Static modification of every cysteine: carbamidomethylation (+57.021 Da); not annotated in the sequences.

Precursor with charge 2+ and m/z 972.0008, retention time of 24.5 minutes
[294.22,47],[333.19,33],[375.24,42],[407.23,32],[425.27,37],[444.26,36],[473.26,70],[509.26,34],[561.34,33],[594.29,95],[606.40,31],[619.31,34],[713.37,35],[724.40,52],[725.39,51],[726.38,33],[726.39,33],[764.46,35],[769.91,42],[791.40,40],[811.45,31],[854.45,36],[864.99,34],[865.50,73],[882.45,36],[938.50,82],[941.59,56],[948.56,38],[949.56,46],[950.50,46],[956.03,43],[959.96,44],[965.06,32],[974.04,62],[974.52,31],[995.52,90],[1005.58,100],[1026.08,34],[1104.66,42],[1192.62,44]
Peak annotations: 948.56 is y8, 1005.58 is y9, 1104.66 is y10, 864.99 is y15++, 938.50 is b8, 995.52 is b9, 594.29 is b5-H2O
Putative peptide: DVYSFLNVGPPVYM[Oxidation]VVK (90%)
Elemental formula: C92H139N19O25S
Precursor mass error: -2.0 ppm
Matched intensity: 26%
Organism: Saccharomyces cerevisiae
Order taken from the database: D1-V2, Y3-N7, P10-K17

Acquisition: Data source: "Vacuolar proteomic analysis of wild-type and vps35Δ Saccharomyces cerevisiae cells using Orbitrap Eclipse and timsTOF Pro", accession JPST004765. The biological material was derived from Saccharomyces cerevisiae. Experimental condition: strain: BY4741; material: isolated vacuoles; genotype: vps35 deletion; time: stationary phase. The enzyme used for digestion was trypsin. Fragment tolerance: 0.5 m/z.